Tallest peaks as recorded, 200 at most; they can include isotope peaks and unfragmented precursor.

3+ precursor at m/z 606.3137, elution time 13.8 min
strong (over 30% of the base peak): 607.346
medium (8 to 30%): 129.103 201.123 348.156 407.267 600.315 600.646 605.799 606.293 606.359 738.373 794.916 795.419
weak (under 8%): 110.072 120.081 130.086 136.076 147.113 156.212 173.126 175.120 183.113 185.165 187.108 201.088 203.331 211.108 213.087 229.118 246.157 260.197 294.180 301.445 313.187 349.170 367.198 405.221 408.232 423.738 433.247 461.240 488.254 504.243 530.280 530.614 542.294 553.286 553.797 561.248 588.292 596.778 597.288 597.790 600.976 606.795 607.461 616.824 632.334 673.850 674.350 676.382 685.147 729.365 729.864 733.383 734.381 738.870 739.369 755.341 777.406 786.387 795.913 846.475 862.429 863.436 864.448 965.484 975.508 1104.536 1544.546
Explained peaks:
175.120: y1
246.157: y2
504.243: y4
632.334: y5
733.383: y6
367.198: y6²⁺
846.475: y7
423.738: y7²⁺
975.508: y8
488.254: y8²⁺
1104.536: y9
616.824: y10²⁺
673.850: y11²⁺
738.373: y12²⁺
794.916: y13²⁺
530.280: y13³⁺
229.118: b2
786.387: b13²⁺
729.365: y12-H2O²⁺
211.108: b2-H2O
201.123: a2
600.315: prec-H2O³⁺
530.614: y13³⁺ isotope
600.646: prec-H2O³⁺ isotope
600.976: prec-H2O³⁺ 2nd isotope
674.350: y11²⁺ isotope
729.864: y12-H2O²⁺ isotope
734.381: y6 isotope
738.870: y12²⁺ isotope
739.369: y12²⁺ 2nd isotope
795.419: y13²⁺ isotope
795.913: y13²⁺ 2nd isotope
Ranking:
1. EVIENKEEITKEEAR (confident)
Mods: none | Elemental formula: C76H129N21O30 | Calculated monoisotopic mass: 1815.9214 Da | Precursor error: -1.2 ppm | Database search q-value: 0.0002 | Protein: Proteasome subunit beta (psmb4, A8E7N8) | Protein positions: 189-203 | Species: Danio rerio | Residues the ladder does not order: E1-V2

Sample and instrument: Source organism: Danio rerio. The sample: material: gastrointestinal tract. Cleaved with trypsin. For these measurements the instrument was Q Exactive HF and fragmentation was done by HCD.